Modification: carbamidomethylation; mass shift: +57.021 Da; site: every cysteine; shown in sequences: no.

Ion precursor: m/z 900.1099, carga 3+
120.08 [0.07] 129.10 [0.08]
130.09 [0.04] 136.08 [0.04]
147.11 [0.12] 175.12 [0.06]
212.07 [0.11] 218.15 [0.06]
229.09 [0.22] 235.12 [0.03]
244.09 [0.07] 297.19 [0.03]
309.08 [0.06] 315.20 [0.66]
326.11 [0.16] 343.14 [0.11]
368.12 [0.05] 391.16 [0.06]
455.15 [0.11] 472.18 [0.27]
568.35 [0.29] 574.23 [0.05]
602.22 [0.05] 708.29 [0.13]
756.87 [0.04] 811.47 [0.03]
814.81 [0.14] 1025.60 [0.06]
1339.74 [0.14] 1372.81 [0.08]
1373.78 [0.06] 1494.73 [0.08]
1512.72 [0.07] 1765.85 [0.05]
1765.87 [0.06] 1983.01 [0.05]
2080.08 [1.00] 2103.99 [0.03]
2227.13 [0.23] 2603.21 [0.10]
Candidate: NNNEFPCQNAHPHITIATAPGVPAK (firm, 99%)
PTMs: only the fixed ones
Molecular formula: C117H180N36O36S
Calculated monoisotopic mass: 2697.3082 Da
Cleavages seen: 12 of 24
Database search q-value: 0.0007
Protein's organism: Trypanosoma brucei
Order taken from the database: C7-H11, P12-I14, T15-I16, A17-A19, P20-V22
Fragment annotation: Imm-F (120.08), y1-H2O (129.10), y1-NH3 (130.09), y1 (147.11), b2-NH3 (212.07), y2 (218.15), b2 (229.09), HP internal (235.12), NE internal (244.09), y3-H2O (297.19), y3 (315.20), b3-NH3 (326.11), b3 (343.14), NEF internal (391.16), b4-NH3 (455.15), b4 (472.18), y6 (568.35), b5-NH3 (602.22), PCQNAH internal (708.29), y9 (811.47), y11 (1025.60), y14 (1372.81), y19 (1983.01), y20 (2080.08), y21 (2227.13)

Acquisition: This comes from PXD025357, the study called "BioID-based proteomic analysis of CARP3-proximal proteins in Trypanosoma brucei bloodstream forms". Sample: Trypanosoma brucei. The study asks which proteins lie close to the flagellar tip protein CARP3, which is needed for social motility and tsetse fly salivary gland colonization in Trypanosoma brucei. Sample details: material: cells; time: bloodstream form. Protein cleavage by trypsin. Instrument | Q Exactive. Multiply charged fragments may be listed at their singly charged m/z, since the data were charge-deconvoluted.